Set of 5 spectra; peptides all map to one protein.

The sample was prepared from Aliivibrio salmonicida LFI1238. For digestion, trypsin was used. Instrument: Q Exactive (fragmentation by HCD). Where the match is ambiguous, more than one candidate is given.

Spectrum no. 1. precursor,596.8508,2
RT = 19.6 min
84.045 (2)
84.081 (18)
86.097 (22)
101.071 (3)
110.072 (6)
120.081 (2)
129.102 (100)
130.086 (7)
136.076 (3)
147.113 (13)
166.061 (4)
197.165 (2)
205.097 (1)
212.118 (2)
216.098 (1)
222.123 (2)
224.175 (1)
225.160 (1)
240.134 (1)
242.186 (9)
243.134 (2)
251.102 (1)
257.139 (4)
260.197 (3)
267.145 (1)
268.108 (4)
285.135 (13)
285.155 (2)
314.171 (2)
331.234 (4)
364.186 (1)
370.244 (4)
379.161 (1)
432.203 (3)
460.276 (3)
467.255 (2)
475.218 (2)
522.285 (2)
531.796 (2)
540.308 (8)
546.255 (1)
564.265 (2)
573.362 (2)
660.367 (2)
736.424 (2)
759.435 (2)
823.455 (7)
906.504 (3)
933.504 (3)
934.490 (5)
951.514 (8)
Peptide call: IKQSYLEAIK (0.99)
Annotation: y1+ 147.113; y2+ 260.197; y3+ 331.234; y4+ 460.276; y5+ 573.362; y6+ 736.424; y7+ 823.455; y8+ 951.514; y9++ 540.308; b2+ 242.186; b3+ 370.244; b8+ 933.504; b8++ 467.255; y1-H2O+ 129.102; y1-NH3+ 130.086; y8-NH3+ 934.490; y9-NH3++ 531.796; b2-H2O+ 224.175; b2-NH3+ 225.160; int. LEA 314.171; int. SYL 364.186; int. QSY 379.161; E-H2O immonium 84.045; K-NH3 immonium 84.081; L/I immonium 86.097; Q immonium 101.071; Y immonium 136.076
Likely also present: FHFVSQQGIK, 2+, precursor 595.82. Ions: b2+ 285.135; b3+ 432.203; y6+ 660.367; y7+ 759.435; y8+ 906.504

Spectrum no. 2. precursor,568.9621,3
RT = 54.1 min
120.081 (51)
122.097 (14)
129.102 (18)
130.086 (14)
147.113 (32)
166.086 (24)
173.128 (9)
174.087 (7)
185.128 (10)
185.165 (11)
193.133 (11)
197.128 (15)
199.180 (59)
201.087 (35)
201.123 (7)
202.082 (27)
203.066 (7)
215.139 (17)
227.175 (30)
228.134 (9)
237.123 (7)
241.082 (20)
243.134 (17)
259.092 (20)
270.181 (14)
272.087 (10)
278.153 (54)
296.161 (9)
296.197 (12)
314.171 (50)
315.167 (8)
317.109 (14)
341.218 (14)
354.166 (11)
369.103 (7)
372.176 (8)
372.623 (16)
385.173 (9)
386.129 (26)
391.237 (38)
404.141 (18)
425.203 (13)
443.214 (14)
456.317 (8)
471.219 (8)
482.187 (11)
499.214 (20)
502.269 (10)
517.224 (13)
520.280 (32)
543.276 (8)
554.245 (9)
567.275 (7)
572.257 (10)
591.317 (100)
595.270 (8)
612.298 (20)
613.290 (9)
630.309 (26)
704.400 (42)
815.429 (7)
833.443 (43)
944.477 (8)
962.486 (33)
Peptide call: IINSDSIEEIAEIMK (0.99)
Annotation: y1+ 147.113; y2+ 278.153; y3+ 391.237; y4+ 520.280; y5+ 591.317; y5++ 296.161; y6+ 704.400; y7+ 833.443; y8+ 962.486; b2+ 227.175; b3+ 341.218; b5+ 543.276; b6+ 630.309; y1-H2O+ 129.102; y1-NH3+ 130.086; y4-H2O+ 502.269; y7-H2O+ 815.429; y8-H2O+ 944.477; b6-H2O+ 612.298; a2+ 199.180; int. SI-CO 173.128; int. NS-CO 174.087; int. IA 185.128; int. AE 201.087; int. SI 201.123; int. NS 202.082; int. SD 203.066; int. IE-CO 215.139; int. IN 228.134; int. EE-H2O 241.082; int. IE 243.134; int. EE 259.092; int. EIA 314.171; int. INS 315.167; int. NSD 317.109; int. IEE-H2O 354.166; int. IEE 372.176; int. NSDS 404.141; int. EEIA 443.214

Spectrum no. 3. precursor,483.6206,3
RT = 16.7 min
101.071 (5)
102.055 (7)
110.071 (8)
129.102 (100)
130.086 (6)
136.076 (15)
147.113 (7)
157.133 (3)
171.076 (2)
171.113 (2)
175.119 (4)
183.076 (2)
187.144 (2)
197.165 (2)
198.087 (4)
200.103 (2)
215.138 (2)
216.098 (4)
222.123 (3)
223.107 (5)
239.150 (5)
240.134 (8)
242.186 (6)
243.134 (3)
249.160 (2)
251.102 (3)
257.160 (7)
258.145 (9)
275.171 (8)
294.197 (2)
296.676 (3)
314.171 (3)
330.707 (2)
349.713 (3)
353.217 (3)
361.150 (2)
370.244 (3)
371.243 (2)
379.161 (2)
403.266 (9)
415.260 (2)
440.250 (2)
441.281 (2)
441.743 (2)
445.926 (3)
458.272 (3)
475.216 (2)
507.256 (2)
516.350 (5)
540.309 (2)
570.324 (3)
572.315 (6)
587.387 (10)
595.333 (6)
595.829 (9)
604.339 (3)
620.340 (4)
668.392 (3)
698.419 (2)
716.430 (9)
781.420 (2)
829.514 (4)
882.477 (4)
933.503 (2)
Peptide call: IKQSYLEAIKQK (0.99)
Annotation: y1+ 147.113; y2+ 275.171; y3+ 403.266; y4+ 516.350; y5+ 587.387; y5++ 294.197; y6+ 716.430; y7+ 829.514; y7++ 415.260; y9++ 540.309; y10++ 604.339; y11+++ 445.926; b2+ 242.186; b3+ 370.244; b5+ 620.340; b8+ 933.503; y1-H2O+ 129.102; y1-NH3+ 130.086; y2-H2O+ 257.160; y2-NH3+ 258.145; y6-H2O+ 698.419; y6-H2O++ 349.713; y10-H2O++ 595.333; y10-NH3++ 595.829; b3-NH3+ 353.217; b4-NH3+ 440.250; int. LEA 314.171; int. QSY-H2O 361.150; int. QSY 379.161; int. AIKQ 441.281; int. KQSY 507.256; Q immonium 101.071; E immonium 102.055; Y immonium 136.076

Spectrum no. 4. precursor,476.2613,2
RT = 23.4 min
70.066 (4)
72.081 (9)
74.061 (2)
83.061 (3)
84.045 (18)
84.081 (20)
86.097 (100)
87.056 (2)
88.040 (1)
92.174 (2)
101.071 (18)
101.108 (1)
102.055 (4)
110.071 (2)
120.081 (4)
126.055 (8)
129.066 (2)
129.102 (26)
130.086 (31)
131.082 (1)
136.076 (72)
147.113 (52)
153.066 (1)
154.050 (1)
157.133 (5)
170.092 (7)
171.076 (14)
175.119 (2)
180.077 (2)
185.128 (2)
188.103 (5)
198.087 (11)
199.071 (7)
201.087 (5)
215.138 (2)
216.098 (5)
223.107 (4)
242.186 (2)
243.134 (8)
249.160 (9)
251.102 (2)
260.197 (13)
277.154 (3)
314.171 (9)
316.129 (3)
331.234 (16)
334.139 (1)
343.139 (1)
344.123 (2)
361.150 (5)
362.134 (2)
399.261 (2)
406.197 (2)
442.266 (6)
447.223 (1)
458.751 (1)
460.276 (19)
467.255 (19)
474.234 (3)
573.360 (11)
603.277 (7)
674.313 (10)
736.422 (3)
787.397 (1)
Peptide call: QSYLEAIK (0.99)
Annotation: y1+ 147.113; y2+ 260.197; y3+ 331.234; y4+ 460.276; y5+ 573.360; y6+ 736.422; b2+ 216.098; y1-H2O+ 129.102; y1-NH3+ 130.086; y2-H2O+ 242.186; y4-H2O+ 442.266; b2-H2O+ 198.087; b2-NH3+ 199.071; b3-H2O+ 361.150; b3-NH3+ 362.134; b4-H2O+ 474.234; b5-H2O+ 603.277; b6-H2O+ 674.313; b7-H2O+ 787.397; a1+ 101.071; a2+ 188.103; parent-H2O++ 467.255; int. AI-CO 157.133; int. AI 185.128; int. EA 201.087; int. LE-CO 215.138; int. SY-CO 223.107; int. LE 243.134; int. YL-CO 249.160; int. SY 251.102; int. YL 277.154; int. LEA 314.171; int. YLE 406.197; E-H2O immonium 84.045; K-NH3 immonium 84.081; L/I immonium 86.097; K immonium 101.108; E immonium 102.055; Y immonium 136.076

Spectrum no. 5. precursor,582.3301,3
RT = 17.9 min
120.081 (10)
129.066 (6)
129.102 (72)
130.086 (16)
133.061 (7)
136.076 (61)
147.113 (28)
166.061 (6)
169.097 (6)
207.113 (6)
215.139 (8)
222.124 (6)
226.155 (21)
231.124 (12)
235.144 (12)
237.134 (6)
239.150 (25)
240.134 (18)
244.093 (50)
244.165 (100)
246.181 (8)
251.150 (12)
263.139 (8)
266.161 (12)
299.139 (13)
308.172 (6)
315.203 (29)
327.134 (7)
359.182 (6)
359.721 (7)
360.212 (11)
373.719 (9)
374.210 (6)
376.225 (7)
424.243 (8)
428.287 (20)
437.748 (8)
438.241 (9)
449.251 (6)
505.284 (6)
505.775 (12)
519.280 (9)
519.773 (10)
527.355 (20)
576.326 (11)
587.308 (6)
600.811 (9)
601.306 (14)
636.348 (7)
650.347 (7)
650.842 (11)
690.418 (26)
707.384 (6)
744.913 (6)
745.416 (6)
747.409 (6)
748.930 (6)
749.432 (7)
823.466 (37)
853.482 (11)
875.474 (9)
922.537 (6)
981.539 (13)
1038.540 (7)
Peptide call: QKHKEIGAYYVLAPK (0.99)
Annotation: y1+ 147.113; y2+ 244.165; y3+ 315.203; y4+ 428.287; y5+ 527.355; y6+ 690.418; y7+ 853.482; y9+ 981.539; y13++ 744.913; y1-H2O+ 129.102; y1-NH3+ 130.086; y2-H2O+ 226.155; b2-H2O+ 239.150; b2-NH3+ 240.134; b2-H2O++ 120.081; b4-NH3+ 505.284; b6-NH3+ 747.409; b6-H2O++ 373.719; b6-NH3++ 374.210; b8-NH3+ 875.474; b8-H2O++ 437.748; b8-NH3++ 438.241; b9-NH3+ 1038.540; b9-H2O++ 519.280; b9-NH3++ 519.773; b10-H2O++ 600.811; b10-NH3++ 601.306; b11-H2O++ 650.347; b11-NH3++ 650.842; b12-NH3++ 707.384; parent-H2O+++ 576.326; int. GA 129.066; int. AP 169.097; int. YV-CO 235.144; int. YV 263.139; int. KH 266.161; int. YY-CO 299.139; int. YY 327.134; int. YVL 376.225; Y immonium 136.076; y13++ isotope 745.416

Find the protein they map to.
Phosphotransferase enzyme II, A component (VSAL_II0825, B6ES93).

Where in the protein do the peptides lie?
IKQSYLEAIK (39-48), IKQSYLEAIKQK (39-50), QSYLEAIK (41-48), QKHKEIGAYYVLAPK (49-63), IINSDSIEEIAEIMK (133-147).

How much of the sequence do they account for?
Sequence coverage is 27% (40 of 149 residues).